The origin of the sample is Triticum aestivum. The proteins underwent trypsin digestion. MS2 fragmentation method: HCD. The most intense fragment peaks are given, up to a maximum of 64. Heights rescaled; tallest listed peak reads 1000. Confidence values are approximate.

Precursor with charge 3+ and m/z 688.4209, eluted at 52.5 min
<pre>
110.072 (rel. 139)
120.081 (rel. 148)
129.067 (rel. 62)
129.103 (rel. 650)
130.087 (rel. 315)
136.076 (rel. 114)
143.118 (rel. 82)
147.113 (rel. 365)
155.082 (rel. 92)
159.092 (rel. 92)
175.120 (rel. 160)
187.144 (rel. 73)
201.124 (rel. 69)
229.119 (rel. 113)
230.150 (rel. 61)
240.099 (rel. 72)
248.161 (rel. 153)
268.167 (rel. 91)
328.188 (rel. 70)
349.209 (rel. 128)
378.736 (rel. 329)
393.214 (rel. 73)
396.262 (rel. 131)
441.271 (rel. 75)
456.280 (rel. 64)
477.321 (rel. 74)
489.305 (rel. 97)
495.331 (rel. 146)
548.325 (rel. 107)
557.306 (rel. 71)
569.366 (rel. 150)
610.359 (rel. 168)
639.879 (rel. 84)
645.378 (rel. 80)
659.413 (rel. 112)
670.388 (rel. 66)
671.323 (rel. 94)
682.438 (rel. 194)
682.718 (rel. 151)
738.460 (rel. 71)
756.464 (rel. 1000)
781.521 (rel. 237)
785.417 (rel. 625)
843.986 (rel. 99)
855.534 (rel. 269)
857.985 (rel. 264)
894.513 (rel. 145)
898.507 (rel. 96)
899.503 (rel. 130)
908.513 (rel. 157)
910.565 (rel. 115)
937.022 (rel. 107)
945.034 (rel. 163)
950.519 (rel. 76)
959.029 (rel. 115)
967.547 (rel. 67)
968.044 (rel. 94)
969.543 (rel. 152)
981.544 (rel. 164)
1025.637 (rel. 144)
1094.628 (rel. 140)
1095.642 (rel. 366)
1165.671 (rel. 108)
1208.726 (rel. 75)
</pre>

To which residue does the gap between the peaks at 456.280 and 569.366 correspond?
It works out to 113.086, which fits leucine or isoleucine (L/I) (residue mass 113.084).

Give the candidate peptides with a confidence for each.
1. KIVDILVEQGIVPGIKVDK | 99%

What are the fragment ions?
- y1-18, 129.103
- y1-17, 130.087
- y1, 147.113
- PGI internal, 268.167
- IVD internal, 328.188
- y7(2+), 378.736
- PGIK internal, 396.262
- IVDI internal, 441.271
- b4, 456.280
- y4, 489.305
- PGIKV internal, 495.331
- b10(2+), 548.325
- b5, 569.366
- PGIKVD internal, 610.359
- y6, 659.413
- y7-18, 738.460
- y7, 756.464
- b7, 781.521
- y8, 855.534
- b8, 910.565
- y10, 1025.637
- b10, 1095.642
- b11, 1208.726

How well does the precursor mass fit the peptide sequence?
Referenced to the computed m/z of 688.4207, the error is +0.3 ppm.

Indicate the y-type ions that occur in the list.
y1, y4, y6, y7, y8 and y10.

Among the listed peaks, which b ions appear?
b4, b5, b7, b8, b10 and b11.